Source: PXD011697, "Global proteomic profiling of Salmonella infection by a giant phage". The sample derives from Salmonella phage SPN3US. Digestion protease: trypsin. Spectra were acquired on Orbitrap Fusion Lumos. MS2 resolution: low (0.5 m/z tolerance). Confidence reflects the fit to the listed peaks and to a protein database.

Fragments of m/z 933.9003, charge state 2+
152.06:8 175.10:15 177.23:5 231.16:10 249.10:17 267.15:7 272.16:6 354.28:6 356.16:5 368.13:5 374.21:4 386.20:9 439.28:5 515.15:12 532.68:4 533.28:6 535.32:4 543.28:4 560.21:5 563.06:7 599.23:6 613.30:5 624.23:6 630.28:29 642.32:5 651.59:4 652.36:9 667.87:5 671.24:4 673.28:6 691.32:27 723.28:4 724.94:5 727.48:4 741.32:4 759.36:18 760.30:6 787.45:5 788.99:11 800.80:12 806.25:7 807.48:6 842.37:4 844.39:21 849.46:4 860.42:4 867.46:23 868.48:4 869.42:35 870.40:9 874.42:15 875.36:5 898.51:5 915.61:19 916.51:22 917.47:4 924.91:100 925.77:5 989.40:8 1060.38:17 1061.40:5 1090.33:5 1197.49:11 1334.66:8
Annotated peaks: y1 +R 175.10, y5 630.28, y6 +E 759.36, y7 +D 874.42, y8 +D 989.40, y9 +A 1060.38, y10 +H 1197.49, y10++ 599.23, y13++ +HEH 800.80, y14++ +S 844.39, b2 +(ac)-HS 267.15, y3-NH3 356.16, y5-NH3 613.30, y6-H2O 741.32, b2-H2O 249.10, b3-H2O 386.20, b4-H2O 515.15, b5-H2O 652.36, b7-H2O 860.42, b9-H2O 1090.33, a1 152.06, a5 642.32, p-H2O++ 924.91, y6 iso1 760.30, y7 iso1 875.36, y9 iso1 1061.40
Possible identities: {"(ac)-HSHEHHADDEPC(cam)VVR": "80%"}
Neutral mass: 1865.786 Da